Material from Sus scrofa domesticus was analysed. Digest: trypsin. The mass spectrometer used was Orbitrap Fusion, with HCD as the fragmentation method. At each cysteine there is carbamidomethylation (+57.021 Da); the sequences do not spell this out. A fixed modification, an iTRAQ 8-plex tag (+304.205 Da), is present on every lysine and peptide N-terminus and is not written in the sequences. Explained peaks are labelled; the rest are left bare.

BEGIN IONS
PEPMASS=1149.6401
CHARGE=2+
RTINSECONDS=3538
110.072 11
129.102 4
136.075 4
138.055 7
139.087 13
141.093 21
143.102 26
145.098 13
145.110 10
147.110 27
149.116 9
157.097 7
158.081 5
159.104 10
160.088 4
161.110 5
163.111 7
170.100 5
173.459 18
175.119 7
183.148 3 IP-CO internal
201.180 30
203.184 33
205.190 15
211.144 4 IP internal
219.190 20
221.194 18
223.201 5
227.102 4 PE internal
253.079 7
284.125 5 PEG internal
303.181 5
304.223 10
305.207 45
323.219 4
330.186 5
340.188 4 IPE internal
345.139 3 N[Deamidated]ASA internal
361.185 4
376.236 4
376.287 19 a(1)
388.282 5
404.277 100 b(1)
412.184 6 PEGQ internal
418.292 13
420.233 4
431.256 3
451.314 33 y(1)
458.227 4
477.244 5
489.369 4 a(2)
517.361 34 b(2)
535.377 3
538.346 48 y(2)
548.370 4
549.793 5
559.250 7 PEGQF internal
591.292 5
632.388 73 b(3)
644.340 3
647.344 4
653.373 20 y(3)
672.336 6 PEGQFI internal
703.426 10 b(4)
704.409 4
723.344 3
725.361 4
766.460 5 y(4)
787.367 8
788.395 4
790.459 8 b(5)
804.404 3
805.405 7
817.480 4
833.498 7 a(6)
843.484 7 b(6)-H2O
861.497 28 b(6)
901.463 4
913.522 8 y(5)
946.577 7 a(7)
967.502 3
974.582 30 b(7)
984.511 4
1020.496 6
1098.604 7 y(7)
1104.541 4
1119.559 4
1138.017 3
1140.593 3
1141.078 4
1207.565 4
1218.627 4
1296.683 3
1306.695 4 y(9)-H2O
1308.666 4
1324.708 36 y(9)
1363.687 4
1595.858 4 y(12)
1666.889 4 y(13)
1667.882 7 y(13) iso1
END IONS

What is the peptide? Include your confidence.
VLN[Deamidated]ASAIPEGQFIDSK
Posterior probability: 99%

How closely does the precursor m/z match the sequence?
With a calculated m/z of 1149.6437, the error comes to -3.1 ppm.

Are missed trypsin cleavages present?
No site was missed.

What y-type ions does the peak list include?
y1, y2, y3, y4, y5, y7, y9, y12 and y13.

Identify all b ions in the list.
b1, b2, b3, b4, b5, b6 and b7.